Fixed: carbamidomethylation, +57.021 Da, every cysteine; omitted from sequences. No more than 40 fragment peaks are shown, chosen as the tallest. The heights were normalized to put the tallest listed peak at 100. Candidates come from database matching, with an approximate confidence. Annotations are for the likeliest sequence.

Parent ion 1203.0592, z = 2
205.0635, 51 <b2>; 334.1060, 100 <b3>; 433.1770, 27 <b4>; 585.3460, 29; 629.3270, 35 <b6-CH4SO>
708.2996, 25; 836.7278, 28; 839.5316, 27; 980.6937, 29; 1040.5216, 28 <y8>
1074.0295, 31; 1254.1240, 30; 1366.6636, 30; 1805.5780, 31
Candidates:
* GM[Oxidation]EVLFMTDPIDEYVM[Oxidation]QQVK [uncertain, 50%]
* GM[Oxidation]EVLFM[Oxidation]TDPIDEYVMQQVK [outside chance, 10%]
* something unlisted [uncertain, 40%]
Same sequence; the site is what is uncertain.
Precursor neutral mass: 2404.104 Da

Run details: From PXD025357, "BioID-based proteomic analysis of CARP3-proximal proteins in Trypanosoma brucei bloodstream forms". Organism(s): Trypanosoma brucei. Sample details: material: cells; time: bloodstream form. Digestion protease: trypsin. What were the spectra measured on? Q Exactive. Fragment peaks have been charge-reduced to 1+ wherever their charge could be determined.